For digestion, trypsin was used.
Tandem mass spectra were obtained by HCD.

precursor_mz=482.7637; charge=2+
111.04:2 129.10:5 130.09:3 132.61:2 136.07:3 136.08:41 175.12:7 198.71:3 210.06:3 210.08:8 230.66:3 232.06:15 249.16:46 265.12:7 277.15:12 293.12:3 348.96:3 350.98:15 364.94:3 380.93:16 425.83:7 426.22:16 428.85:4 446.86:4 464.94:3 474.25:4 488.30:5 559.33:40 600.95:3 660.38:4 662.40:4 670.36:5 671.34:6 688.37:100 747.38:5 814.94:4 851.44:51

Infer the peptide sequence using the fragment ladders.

The precursor appears at m/z 482.7637 with charge 2+; its neutral mass is 963.513 Da.

y series from the C-terminal end, starting value H2O + H+ (19.018):
y1 175.12: +156.10 = R
y(n) 488.30: +313.18 = a gap (residues unknown)
y(n) 559.33: +71.03 = A
y(n) 688.37: +129.04 = E
y(n) 851.44: +163.07 = Y
Remainder from the last y ion to MH+: 113.08 = L/I

Reading, N- to C-terminus: LYEA[313.18]R (unresolved stretches are given as masses). L = Leu or Ile.

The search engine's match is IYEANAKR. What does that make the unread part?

Gap 313.18 -> NAK (313.175)
Total: 963.514 Da calculated, 963.513 Da from the precursor.

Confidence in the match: very strong
Labelled peaks: 136.08 = Y immonium, 175.12 = y1, 249.16 = a2, 265.12 = internal YE-CO, 277.15 = b2, 293.12 = internal YE, 426.22 = y7 2+, 474.25 = parent-NH3 2+, 488.30 = y4, 559.33 = y5, 670.36 = y6-H2O, 671.34 = y6-NH3, 688.37 = y6, 851.44 = y7